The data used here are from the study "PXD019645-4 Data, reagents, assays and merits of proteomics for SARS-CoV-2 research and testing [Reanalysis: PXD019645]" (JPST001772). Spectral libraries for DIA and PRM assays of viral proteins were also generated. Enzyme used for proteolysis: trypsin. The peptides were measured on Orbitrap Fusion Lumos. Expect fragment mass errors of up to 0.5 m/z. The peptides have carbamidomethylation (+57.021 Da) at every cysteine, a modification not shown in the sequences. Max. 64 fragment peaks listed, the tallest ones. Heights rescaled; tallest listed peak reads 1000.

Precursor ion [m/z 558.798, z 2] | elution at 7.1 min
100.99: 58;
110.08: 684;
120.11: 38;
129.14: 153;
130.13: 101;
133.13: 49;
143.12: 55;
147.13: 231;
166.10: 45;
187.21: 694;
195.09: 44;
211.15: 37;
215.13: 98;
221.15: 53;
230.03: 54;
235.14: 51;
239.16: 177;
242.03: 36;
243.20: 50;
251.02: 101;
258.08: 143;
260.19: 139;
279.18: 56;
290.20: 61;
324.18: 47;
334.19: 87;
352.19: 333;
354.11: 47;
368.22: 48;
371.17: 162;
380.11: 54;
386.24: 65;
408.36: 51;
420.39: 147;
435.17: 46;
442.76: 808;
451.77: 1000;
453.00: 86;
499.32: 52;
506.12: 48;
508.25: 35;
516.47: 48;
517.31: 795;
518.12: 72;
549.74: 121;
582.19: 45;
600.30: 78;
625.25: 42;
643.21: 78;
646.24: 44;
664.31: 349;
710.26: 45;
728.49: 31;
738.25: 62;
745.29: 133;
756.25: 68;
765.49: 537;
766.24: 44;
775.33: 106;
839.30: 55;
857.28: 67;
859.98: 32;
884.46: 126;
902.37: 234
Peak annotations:
| m/z | ion |
|---|---|
| 110.08 | imm. H |
| 120.11 | imm. F |
| 129.14 | y1-H2O |
| 147.13 | y1 |
| 187.21 | a2 |
| 215.13 | b2 |
| 243.20 | y2-NH3 |
| 260.19 | y2 |
| 324.18 | a3 |
| 334.19 | b3-H2O |
| 352.19 | b3 |
| 420.39 | y3 or b7-H2O(2+) |
| 435.17 | b4-H2O |
| 442.76 | y7-H2O(2+) |
| 451.77 | y7(2+) |
| 508.25 | y8(2+) |
| 517.31 | y4 |
| 518.12 | y4 13C |
| 549.74 | precursor-H2O(2+) |
| 600.30 | b5 |
| 664.31 | y5 |
| 765.49 | y6 |
| 839.30 | b7-H2O |
| 884.46 | y7-H2O |
| 902.37 | y7 |
Proposed sequence: TIHTFPCLK
Reliability: 0.99
Formula: C51H81N13O13S
Calculated monoisotopic mass: 1115.5798 Da
Intensity explained: 73%
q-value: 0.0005
Measured neutral mass: 1115.581 Da
Stretches of unproven order: P6-C7